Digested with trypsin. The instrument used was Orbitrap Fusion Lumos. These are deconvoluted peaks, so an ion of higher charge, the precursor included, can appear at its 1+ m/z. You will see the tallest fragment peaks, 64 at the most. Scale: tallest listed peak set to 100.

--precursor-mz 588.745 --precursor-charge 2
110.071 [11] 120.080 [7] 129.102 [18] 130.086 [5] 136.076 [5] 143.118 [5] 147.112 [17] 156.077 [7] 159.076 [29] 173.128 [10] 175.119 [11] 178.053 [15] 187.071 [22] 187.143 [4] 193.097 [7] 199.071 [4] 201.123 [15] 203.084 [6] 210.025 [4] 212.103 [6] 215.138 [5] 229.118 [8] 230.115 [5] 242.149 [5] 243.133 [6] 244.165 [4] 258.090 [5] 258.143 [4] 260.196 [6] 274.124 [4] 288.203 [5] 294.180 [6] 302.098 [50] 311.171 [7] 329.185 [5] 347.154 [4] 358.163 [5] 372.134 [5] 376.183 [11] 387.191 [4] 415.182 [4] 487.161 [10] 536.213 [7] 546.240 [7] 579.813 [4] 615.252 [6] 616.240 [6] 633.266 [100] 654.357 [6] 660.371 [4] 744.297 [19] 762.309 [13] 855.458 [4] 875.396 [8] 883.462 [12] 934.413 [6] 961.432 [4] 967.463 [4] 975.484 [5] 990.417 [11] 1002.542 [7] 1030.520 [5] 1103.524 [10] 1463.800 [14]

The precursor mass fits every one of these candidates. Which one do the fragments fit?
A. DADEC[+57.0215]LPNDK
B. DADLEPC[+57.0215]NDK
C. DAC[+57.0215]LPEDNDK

B
Ion matches (b and y): 6 for A, 10 for B and 4 for C.

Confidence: 99%
Fragment matches:
- 129.102: y1-H2O
- 130.086: y1-NH3
- 147.112: y1
- 159.076: a2
- 187.071: b2
- 201.123: internal-DL-CO
- 215.138: internal-LE-CO
- 229.118: internal-DL
- 243.133: internal-LE
- 258.090: internal-PC[+57.0215]
- 302.098: b3
- 358.163: internal-DLE
- 372.134: internal-PC[+57.0215]N
- 376.183: y3
- 415.182: b4
- 487.161: internal-PC[+57.0215]ND
- 536.213: y4
- 615.252: y5-H2O
- 616.240: y5-NH3
- 633.266: y5
- 744.297: y6-H2O
- 762.309: y6
- 875.396: y7
- 990.417: y8